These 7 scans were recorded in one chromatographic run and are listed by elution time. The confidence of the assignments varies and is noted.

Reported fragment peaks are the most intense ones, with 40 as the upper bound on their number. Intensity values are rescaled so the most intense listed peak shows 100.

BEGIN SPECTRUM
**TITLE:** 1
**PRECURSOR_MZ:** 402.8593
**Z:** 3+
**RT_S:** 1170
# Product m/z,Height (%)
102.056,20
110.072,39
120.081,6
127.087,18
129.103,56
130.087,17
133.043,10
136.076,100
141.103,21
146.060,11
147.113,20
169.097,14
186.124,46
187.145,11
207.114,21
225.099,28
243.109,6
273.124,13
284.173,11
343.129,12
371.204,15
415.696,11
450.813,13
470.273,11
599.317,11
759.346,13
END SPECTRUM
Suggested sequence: NVYAC[Carbamidomethyl]EVSHK
Est. probability: 0.99
Monoisotopic mass: 1205.5499 Da; Backbone bonds with an ion: 7 of 9; Measured neutral mass: 1205.556 Da
Peaks accounted for: y1 at 147.113, y2 at 284.173, y3 at 371.204, y4 at 470.273, y5 at 599.317, y6 at 759.346, y7²⁺ at 415.696, y1-H2O at 129.103, y1-NH3 at 130.087, a2 at 186.124, int. SH at 225.099, imm. E at 102.056, imm. H at 110.072, imm. C(cam) at 133.043, imm. Y at 136.076

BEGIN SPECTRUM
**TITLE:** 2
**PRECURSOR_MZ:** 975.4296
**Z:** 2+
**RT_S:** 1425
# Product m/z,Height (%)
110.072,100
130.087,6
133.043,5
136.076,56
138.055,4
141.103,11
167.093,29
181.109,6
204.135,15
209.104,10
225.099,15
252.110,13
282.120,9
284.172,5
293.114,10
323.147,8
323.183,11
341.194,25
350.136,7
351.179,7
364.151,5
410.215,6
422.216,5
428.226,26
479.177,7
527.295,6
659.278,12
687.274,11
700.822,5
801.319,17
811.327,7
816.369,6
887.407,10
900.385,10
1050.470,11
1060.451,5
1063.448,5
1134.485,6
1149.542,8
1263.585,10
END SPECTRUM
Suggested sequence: ADYEAHNVYAC[Carbamidomethyl]EVSH[Carbamidomethyl]K
Est. probability: 0.50
Alternative assignments: ADYEAHNVYAC[Carbamidomethyl]EVSHK[Carbamidomethyl] (prob. 0.25)
Measured neutral mass: 1948.845 Da
Peaks accounted for for the leading candidate: y2 at 341.194, y3 at 428.226, y4 at 527.295, y6 at 816.369, y7 at 887.407, y8 at 1050.470, y9 at 1149.542, y10 at 1263.585, y11²⁺ at 700.822, b3 at 350.136, b4 at 479.177, b6 at 687.274, b7 at 801.319, b8 at 900.385, b9 at 1063.448, b10 at 1134.485, y1-NH3 at 130.087, y2-H2O at 323.183, y3-H2O at 410.215, a6 at 659.278, int. AH-CO at 181.109, int. AH at 209.104, int. HN at 252.110, int. SH[Carbamidomethyl] at 282.120, int. YE at 293.114, int. AHN at 323.147, int. HNV at 351.179, int. YEA at 364.151, int. AHNV at 422.216, imm. H at 110.072, imm. C(cam) at 133.043, imm. Y at 136.076

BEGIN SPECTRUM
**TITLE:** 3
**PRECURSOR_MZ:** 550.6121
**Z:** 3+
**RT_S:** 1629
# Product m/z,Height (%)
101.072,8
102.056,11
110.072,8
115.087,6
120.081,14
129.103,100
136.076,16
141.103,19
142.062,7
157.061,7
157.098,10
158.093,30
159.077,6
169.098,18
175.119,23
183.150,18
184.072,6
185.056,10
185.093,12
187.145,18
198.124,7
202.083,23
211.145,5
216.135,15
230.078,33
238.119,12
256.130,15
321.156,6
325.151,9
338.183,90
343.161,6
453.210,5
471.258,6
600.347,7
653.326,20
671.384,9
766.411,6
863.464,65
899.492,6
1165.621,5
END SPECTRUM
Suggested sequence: [Carbamidomethyl]-GDSPASSKPISIDYR
Est. probability: 0.70
Alternative assignments: GD[Carbamidomethyl]SPASSKPISIDYR (prob. 0.05)
Measured neutral mass: 1648.814 Da
Peaks accounted for for the leading candidate: y1 at 175.119, y2 at 338.183, y3 at 453.210, y5 at 653.326, y6 at 766.411, y7 at 863.464, y10 at 1165.621, b2 at 230.078, y1-NH3 at 158.093, y2-NH3 at 321.156, a2 at 202.083, int. PA-CO at 141.103, int. SP-CO at 157.098, int. AS at 159.077, int. PA at 169.098, int. PI-CO at 183.150, int. SP at 185.093, int. SK-H2O at 198.124, int. PI at 211.145, int. SK at 216.135, int. SPA-H2O at 238.119, int. SPA at 256.130, int. SPAS at 343.161, int. PASSK at 471.258, imm. Y at 136.076

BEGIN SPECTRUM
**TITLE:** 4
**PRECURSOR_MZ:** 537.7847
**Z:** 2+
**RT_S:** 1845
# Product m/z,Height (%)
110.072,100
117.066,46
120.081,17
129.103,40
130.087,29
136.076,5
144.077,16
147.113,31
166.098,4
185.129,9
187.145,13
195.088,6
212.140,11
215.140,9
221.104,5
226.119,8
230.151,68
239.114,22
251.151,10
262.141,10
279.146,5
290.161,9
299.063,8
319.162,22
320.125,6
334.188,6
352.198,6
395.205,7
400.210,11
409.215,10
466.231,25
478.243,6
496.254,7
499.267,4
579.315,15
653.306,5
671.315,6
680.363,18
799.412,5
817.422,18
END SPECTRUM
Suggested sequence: [Carbamidomethyl]-SLHTLFGDK
Est. probability: 0.75
Measured neutral mass: 1073.555 Da
Peaks accounted for: y1 at 147.113, y2 at 262.141, y3 at 319.162, y4 at 466.231, y5 at 579.315, y5²⁺ at 290.161, y6 at 680.363, y7 at 817.422, y7²⁺ at 409.215, b3 at 395.205, b4 at 496.254, y1-H2O at 129.103, y1-NH3 at 130.087, y7-H2O at 799.412, y7-H2O²⁺ at 400.210, b4-H2O at 478.243, a1 at 117.066, a2 at 230.151, int. TL-CO at 187.145, int. TL at 215.140, int. HT-H2O at 221.104, int. HT at 239.114, int. LH at 251.151, int. FGD at 320.125, int. LHT-H2O at 334.188, int. LHT at 352.198, int. HTLF at 499.267, imm. H at 110.072, imm. F at 120.081

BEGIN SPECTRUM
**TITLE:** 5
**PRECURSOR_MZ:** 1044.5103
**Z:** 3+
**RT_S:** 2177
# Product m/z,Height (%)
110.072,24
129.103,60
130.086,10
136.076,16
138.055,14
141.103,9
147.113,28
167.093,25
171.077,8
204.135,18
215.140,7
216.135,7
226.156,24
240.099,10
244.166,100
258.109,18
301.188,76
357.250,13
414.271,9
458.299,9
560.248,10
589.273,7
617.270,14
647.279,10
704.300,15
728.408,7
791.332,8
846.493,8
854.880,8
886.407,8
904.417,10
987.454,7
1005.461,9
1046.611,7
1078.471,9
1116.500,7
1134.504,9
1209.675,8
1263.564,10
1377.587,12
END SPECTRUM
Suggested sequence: TSSFH[Carbamidomethyl]SSLTEQDSKDNTYSLSSTLTLPK
Est. probability: 0.55
Alternative assignments: [Carbamidomethyl]-TSSFHSSLTEQDSKDNTYSLSSTLTLPK (prob. 0.20)
Measured neutral mass: 3130.509 Da
Peaks accounted for for the leading candidate: y1 at 147.113, y2 at 244.166, y3 at 357.250, y4 at 458.299, y8 at 846.493, y10 at 1046.611, y11 at 1209.675, b5 at 617.270, b6 at 704.300, b7 at 791.332, b8 at 904.417, b9 at 1005.461, b10 at 1134.504, b12 at 1377.587, y1-H2O at 129.103, y1-NH3 at 130.086, y2-H2O at 226.156, b2-H2O at 171.077, b3-H2O at 258.109, b8-H2O at 886.407, b9-H2O at 987.454, b10-H2O at 1116.500, a5 at 589.273, int. LT at 215.140, int. SK at 216.135, imm. H at 110.072, imm. Y at 136.076

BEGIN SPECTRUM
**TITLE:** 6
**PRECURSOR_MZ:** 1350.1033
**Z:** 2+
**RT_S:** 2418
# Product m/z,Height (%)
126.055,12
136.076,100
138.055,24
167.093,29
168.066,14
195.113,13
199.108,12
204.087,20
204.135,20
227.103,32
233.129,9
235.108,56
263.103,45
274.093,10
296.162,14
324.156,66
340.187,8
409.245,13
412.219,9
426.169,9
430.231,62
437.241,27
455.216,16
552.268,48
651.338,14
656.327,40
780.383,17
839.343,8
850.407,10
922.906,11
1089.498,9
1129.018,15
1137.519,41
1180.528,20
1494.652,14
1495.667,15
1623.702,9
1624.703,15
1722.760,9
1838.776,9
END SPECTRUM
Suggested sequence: DFYPPEIDVEWQSNEH[Carbamidomethyl]PEPEGK
Est. probability: 0.40
Measured neutral mass: 2698.192 Da
Peaks accounted for: y2 at 204.135, y4 at 430.231, y6 at 656.327, y7 at 850.407, y10 at 1180.528, y12 at 1494.652, y13 at 1623.702, y14 at 1722.760, y19²⁺ at 1137.519, b2 at 263.103, b3 at 426.169, y4-H2O at 412.219, y19-NH3²⁺ at 1129.018, a2 at 235.108, int. PP at 195.113, int. PE-CO at 199.108, int. PE at 227.103, int. PPE at 324.156, int. PEI at 340.187, int. PPEI at 437.241, int. PEID at 455.216, int. PPEID at 552.268, int. PPEIDV at 651.338, imm. Y at 136.076, y12 iso1 at 1495.667, y13 iso1 at 1624.703

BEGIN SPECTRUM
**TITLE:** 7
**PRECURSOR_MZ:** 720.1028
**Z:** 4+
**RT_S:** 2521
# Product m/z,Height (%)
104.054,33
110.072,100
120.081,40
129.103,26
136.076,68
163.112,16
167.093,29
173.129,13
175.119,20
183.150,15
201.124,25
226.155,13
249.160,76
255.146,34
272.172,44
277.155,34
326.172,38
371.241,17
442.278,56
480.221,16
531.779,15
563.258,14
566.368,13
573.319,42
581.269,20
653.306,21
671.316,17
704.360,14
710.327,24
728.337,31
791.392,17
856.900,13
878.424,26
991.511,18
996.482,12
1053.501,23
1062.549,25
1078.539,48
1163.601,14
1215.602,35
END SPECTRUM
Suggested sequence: no reliable match
Measured neutral mass: 2876.382 Da

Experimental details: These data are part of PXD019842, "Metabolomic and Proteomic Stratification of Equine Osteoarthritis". Sample source (organism): Equus caballus. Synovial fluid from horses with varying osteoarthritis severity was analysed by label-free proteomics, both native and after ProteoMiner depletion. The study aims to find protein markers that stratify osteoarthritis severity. Recorded for this sample: material: synovial fluid; extract: native (no depletion). enzyme=trypsin. MS instrument: Q Exactive.